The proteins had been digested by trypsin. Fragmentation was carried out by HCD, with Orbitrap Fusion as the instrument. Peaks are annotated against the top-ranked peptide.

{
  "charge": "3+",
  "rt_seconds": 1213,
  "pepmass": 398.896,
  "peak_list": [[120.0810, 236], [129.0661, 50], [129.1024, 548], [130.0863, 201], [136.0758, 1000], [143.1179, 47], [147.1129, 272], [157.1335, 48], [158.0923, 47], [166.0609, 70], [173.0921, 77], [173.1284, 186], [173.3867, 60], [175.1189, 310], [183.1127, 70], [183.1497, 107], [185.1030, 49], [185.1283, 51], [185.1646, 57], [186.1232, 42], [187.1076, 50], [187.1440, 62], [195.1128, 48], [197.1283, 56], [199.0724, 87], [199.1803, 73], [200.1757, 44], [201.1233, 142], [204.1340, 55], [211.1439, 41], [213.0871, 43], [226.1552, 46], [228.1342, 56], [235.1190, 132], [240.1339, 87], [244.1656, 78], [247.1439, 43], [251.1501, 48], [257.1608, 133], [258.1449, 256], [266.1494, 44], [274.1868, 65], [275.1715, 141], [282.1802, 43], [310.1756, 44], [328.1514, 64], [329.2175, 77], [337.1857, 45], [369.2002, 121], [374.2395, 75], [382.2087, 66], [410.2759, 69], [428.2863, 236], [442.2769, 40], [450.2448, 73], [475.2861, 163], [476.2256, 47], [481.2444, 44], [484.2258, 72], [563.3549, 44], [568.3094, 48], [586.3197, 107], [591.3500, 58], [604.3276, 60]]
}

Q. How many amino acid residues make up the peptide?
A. It has 10 residues.

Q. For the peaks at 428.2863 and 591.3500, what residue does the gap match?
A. Gap 163.0637: tyrosine (Y), residue mass 163.0633.

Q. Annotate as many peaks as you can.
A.
129.1024 → y1-H2O
130.0863 → y1-NH3
136.0758 → imm(Y)
147.1129 → y1
173.1284 → internal-VT-CO
183.1127 → internal-VT-H2O
200.1757 → a2
201.1233 → internal-VT
211.1439 → b2-NH3
228.1342 → internal-VQ
257.1608 → y2-H2O
258.1449 → y2-NH3
275.1715 → y2
329.2175 → b3
374.2395 → y3
410.2759 → b4-H2O
428.2863 → b4
475.2861 → y4
563.3549 → a5
586.3197 → y5-H2O
591.3500 → b5
604.3276 → y5

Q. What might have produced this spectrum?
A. KVTVYETVQK - confident, 99%

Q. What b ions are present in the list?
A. b3, b4 and b5.